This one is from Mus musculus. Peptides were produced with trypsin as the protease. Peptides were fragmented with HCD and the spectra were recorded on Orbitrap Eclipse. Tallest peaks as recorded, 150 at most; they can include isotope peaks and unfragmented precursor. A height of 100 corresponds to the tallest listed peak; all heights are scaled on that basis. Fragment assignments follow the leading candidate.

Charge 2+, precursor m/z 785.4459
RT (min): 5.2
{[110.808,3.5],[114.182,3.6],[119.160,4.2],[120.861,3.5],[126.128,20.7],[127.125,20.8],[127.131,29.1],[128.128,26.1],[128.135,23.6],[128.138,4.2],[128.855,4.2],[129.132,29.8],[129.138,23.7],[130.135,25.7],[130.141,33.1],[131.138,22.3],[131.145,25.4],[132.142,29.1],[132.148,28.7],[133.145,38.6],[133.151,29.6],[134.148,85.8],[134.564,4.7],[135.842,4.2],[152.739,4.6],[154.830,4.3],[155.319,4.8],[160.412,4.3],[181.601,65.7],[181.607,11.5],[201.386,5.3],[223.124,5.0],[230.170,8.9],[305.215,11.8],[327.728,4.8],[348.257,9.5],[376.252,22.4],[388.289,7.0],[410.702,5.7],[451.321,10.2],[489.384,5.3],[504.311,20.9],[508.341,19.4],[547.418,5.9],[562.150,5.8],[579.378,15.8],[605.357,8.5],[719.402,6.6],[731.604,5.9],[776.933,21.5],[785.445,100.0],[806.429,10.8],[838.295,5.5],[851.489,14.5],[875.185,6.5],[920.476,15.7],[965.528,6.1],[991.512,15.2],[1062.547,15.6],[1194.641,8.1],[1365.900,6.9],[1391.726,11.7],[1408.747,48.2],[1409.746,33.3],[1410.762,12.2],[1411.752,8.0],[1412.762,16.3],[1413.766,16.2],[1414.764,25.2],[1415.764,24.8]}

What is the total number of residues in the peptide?
Residue count: 10.

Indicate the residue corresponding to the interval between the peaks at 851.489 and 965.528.
The observed gap, 114.039, agrees with the residue mass of asparagine (N), 114.043.

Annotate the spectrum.
m/z 451.321: y1
m/z 508.341: y2
m/z 579.378: y3
m/z 851.489: y6
m/z 965.528: y7
m/z 1194.641: y9
m/z 376.252: b1
m/z 504.311: b2
m/z 605.357: b3
m/z 719.402: b4
m/z 806.429: b5
m/z 920.476: b6
m/z 991.512: b7
m/z 1062.547: b8
m/z 348.257: a1
m/z 776.933: precursor-NH3^2
m/z 785.445: precursor^2
m/z 305.215: intact tag
m/z 126.128: reporter
m/z 127.125: reporter
m/z 127.131: reporter
m/z 128.128: reporter
m/z 128.135: reporter
m/z 128.138: reporter
m/z 129.132: reporter
m/z 129.138: reporter
m/z 130.135: reporter
m/z 130.141: reporter
m/z 131.138: reporter
m/z 131.145: reporter
m/z 132.142: reporter
m/z 132.148: reporter
m/z 133.145: reporter
m/z 133.151: reporter
m/z 134.148: reporter

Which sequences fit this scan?
[+304.2071]-AQTNSNAAGK[+304.2071] - 99%

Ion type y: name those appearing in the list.
y1, y2, y3, y6, y7 and y9.

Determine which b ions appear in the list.
b1, b2, b3, b4, b5, b6, b7 and b8.

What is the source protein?
SERPINE1 mRNA-binding protein 1 (Serbp1, Q9CY58), residues 59 to 68.